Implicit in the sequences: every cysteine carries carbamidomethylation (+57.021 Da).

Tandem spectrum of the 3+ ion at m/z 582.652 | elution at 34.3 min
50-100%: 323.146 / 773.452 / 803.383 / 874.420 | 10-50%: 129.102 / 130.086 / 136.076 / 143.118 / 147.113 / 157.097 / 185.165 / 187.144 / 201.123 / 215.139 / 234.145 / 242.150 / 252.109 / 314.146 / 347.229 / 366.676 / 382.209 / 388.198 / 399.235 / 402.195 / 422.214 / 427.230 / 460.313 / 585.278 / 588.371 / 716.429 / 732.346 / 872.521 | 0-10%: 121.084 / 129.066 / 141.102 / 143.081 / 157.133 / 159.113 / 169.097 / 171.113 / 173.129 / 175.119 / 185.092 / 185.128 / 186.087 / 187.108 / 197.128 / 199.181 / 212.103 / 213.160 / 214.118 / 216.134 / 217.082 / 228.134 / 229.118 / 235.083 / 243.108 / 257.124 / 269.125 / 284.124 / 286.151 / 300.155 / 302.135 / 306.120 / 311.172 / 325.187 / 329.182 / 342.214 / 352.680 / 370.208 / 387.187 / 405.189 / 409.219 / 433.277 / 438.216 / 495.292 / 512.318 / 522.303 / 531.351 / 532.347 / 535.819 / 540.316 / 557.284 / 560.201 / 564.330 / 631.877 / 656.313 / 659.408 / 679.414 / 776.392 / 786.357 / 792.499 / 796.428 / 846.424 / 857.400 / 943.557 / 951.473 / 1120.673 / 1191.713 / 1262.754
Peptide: NHAVYFAAVGGAGALLSK [near certain]
Formula: C80H124N22O22
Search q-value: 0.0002
Residues whose order the peaks leave open: N1-H2
Assigned peaks: 129.066 [int(GA)] | 129.102 [y1-H2O] | 130.086 [y1-NH3] | 136.076 [imm Y] | 143.081 [int(AA)] | 143.118 [int(AV-CO)] | 147.113 [y1] | 157.097 [int(VG)] | 157.133 [int(AL-CO)] | 171.113 [int(AV)] | 173.129 [int(LS-CO)] | 185.128 [int(AL)] | 186.087 [int(GGA)] | 201.123 [int(LS)] | 214.118 [int(VGG)] | 216.134 [y2-H2O] | 228.134 [int(AVG)] | 234.145 [y2] | 235.083 [b2-NH3] | 242.150 [int(AAV)] | 243.108 [int(GGAG)] | 252.109 [b2] | 257.124 [int(GAGA)] | 306.120 [b3-NH3] | 323.146 [b3] | 347.229 [y3] | 366.676 [b6(2+)] | 402.195 [b7(2+)] | 405.189 [b4-NH3] | 422.214 [b4] | 460.313 [y4] | 531.351 [y5] | 557.284 [a5] | 585.278 [b5] | 588.371 [y6] | 659.408 [y7] | 716.429 [y8] | 732.346 [b6] | 773.452 [y9] | 786.357 [b7-NH3] | 803.383 [b7] | 846.424 [a8] | 857.400 [b8-NH3] | 872.521 [y10] | 874.420 [b8] | 943.557 [y11]

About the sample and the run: Derived from Roseburia intestinalis L1-82. The sample: strain: L1-82; genome: PRJNA30005; medium: YCFA with 0.5% acetylated galactoglucomannan; time: mid-exponential phase. Digest: trypsin. Fragmentation: HCD; instrument: Q Exactive.